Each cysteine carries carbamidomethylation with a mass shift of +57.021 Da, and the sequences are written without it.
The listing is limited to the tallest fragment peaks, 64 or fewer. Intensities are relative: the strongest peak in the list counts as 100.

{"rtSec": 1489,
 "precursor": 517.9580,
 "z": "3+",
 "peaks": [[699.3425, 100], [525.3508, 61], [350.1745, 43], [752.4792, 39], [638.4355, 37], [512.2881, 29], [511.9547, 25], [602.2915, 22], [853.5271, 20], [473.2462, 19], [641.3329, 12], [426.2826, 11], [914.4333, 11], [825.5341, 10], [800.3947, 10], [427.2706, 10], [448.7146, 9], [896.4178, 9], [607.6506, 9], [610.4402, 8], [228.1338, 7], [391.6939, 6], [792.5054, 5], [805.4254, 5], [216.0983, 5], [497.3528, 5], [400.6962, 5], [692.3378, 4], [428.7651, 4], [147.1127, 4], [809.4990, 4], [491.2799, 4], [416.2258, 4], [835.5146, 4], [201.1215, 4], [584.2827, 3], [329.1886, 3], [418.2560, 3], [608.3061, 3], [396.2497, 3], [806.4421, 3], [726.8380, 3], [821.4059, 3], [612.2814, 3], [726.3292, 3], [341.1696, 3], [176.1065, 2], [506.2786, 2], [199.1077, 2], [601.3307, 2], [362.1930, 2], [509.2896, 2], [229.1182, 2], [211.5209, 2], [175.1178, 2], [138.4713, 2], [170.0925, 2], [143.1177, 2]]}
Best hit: RVGLVINTPEGSGPR (confidence 99%)
Mods: none; Mass error: -0.5 ppm; Share of listed intensity explained: 84%; Protein: Carbamoyl phosphate synthase large chain (carB, A0A0D8FSU5); Residues: 1037-1051; Precursor neutral mass: 1550.852 Da
Marked peaks: 175.1178 -> y1, 199.1077 -> internal-TP, 216.0983 -> internal-NT, 228.1338 -> internal-IN, 341.1696 -> y7-H2O²⁺, 350.1745 -> y7²⁺, 391.6939 -> y8-H2O²⁺, 400.6962 -> y8²⁺, 416.2258 -> y4, 426.2826 -> b4, 427.2706 -> b8²⁺, 448.7146 -> y9-H2O²⁺, 473.2462 -> y5, 497.3528 -> a5, 511.9547 -> parent-H2O³⁺, 512.2881 -> parent-NH3³⁺, 525.3508 -> b5, 584.2827 -> y6-H2O, 602.2915 -> y6, 610.4402 -> a6, 638.4355 -> b6, 699.3425 -> y7, 752.4792 -> b7, 800.3947 -> y8, 825.5341 -> a8, 835.5146 -> b8-H2O, 853.5271 -> b8, 896.4178 -> y9-H2O, 914.4333 -> y9

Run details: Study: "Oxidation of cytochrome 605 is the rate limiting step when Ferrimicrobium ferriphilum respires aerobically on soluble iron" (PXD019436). In terms of species, the sample is from Ferrimicrobium acidiphilum DSM 19497. Recorded for this sample: strain: DSM 19497; material: cells. The proteins underwent trypsin digestion. Acquisition details: instrument Orbitrap Fusion, fragmentation HCD.